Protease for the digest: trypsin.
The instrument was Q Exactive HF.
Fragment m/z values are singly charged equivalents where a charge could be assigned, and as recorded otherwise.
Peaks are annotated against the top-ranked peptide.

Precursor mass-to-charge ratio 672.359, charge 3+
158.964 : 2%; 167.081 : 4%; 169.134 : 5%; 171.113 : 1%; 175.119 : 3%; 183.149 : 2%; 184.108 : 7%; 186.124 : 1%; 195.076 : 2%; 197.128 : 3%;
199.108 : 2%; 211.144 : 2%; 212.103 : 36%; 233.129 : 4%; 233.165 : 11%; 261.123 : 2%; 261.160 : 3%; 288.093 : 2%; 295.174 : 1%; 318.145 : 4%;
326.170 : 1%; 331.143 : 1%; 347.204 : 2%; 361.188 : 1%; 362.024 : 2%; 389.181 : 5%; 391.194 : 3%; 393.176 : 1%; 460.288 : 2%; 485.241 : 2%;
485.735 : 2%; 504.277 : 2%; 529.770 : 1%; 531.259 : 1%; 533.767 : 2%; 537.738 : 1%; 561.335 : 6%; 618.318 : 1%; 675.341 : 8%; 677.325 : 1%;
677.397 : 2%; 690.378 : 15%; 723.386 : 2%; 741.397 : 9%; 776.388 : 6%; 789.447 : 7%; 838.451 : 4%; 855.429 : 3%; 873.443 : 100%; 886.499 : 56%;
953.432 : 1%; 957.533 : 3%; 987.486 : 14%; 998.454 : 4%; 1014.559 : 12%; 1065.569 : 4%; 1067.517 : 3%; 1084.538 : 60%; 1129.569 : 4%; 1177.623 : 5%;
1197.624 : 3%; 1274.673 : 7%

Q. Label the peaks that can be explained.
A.
m/z 167.081: b(3)^2
m/z 175.119: y(1)
m/z 186.124: b(2)
m/z 318.145: int(PYG)
m/z 326.170: int(PVE)
m/z 347.204: y(3)
m/z 389.181: int(PYGA)
m/z 460.288: y(4)
m/z 529.770: b(10)^2
m/z 531.259: b(5)
m/z 561.335: y(5)
m/z 677.397: b(7)-CH4SO
m/z 690.378: y(6)
m/z 723.386: b(7)-H2O
m/z 741.397: b(7)
m/z 789.447: y(7)
m/z 838.451: b(8)
m/z 886.499: y(8)
m/z 957.533: y(9)
m/z 1014.559: y(10)
m/z 1065.569: b(11)-CH4SO
m/z 1129.569: b(11)
m/z 1177.623: y(11)
m/z 1274.673: y(12)

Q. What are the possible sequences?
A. {"GKM(ox)PTPLPYGAPVETIATR": "99%"}

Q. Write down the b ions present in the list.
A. b2, b3, b5, b7, b8, b10 and b11.